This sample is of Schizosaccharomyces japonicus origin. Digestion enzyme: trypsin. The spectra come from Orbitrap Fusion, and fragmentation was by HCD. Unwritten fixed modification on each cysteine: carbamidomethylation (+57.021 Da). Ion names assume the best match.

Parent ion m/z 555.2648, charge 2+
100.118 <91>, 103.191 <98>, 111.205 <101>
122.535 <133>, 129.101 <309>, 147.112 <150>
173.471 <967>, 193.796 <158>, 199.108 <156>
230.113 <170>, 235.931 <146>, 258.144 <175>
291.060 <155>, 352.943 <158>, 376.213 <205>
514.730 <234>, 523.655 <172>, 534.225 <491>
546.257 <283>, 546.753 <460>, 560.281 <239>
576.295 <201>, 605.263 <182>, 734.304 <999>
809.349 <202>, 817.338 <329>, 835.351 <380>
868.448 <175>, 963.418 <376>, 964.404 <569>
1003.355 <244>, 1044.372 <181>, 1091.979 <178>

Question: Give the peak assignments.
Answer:
| m/z | ion |
|---|---|
| 147.112 | y1 +K |
| 376.213 | y3 +TQ |
| 576.295 | y5 +AE |
| 534.225 | b4 |
| 605.263 | b5 +A |
| 734.304 | b6 +E |
| 835.351 | b7 +T |
| 963.418 | b8 +Q |
| 129.101 | y1-18 |
| 258.144 | y2-17 |
| 817.338 | b7-18 |
| 546.257 | parent-18^2 |
| 546.753 | parent-17^2 |
| 230.113 | internal TQ |

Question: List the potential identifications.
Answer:
- RFDDAETQK: firm, 99%

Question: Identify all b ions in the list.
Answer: b4, b5, b6, b7 and b8.

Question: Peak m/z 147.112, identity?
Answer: m/z 147.112 is assigned as y1, that is, the last residue (K), charge 1+.

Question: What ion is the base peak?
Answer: m/z 734.304 represents b6, namely the first 6 residues (RFDDAE), charge 1+.

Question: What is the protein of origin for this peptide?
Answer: non-chaperonin molecular chaperone ATPase (SJAG_01874, B6JZ50), residues 79 to 87 (not unique: other genes encoding it, 1).